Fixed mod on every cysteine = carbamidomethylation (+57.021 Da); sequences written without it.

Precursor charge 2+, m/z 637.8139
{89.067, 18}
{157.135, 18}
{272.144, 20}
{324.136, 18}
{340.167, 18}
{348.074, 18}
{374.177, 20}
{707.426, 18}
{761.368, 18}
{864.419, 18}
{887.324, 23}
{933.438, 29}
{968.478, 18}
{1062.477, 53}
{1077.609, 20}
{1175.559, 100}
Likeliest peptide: unassigned

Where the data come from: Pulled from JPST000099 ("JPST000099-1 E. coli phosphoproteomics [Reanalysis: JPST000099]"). The sample material stems from Escherichia coli. Recorded for this sample: extract: phosphopeptide enrichment. Digestion protease: trypsin. MS instrument: TripleTOF 5600.